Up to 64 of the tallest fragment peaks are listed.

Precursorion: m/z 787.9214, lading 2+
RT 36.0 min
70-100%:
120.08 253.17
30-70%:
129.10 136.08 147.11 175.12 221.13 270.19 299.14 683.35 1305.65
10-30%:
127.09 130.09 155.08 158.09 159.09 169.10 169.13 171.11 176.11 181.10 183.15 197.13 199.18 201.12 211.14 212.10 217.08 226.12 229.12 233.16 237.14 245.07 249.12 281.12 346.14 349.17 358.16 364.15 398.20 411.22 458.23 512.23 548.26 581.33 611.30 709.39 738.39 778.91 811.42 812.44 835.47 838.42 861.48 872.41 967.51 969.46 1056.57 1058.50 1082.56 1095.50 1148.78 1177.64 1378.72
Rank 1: VPGGSPLGVSLVYSDK [high, 99%]
Elemental formula: C71H115N17O23
Calculated monoisotopic mass: 1573.8352 Da
Error: -4.4 ppm
Bond coverage: 9 of 15
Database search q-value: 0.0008
Protein match: Protein capicua homolog (CIC, Q96RK0)
Position in protein: 1626-1641
Taxon: Homo sapiens
Assignments: 147.11: y1, 349.17: y3, 512.23: y4, 611.30: y5, 811.42: y7, 967.51: y9, 1177.64: y11, 1378.72: y14, 738.39: y15 2+, 197.13: b2, 398.20: b5, 129.10: y1-H2O, 130.09: y1-NH3, 169.13: a2, 778.91: prec-H2O 2+, 212.10: int. PGG, 299.14: int. PGGS, 136.08: Y immonium

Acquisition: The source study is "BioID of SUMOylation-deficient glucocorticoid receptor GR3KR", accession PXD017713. The specimen is from Homo sapiens. Recorded for this sample: strain: Flp-In 293 T-REx; material: cells; genotype: BirA*-GR3KR SUMOylation-deficient glucocorticoid receptor (K277,293,703R), tetracycline-inducible; treatment: dexamethasone; time: 6 h; extract: Strep-Tactin biotin pull-down. Digest: trypsin. Instrument: LTQ Orbitrap Elite; fragmentation: HCD.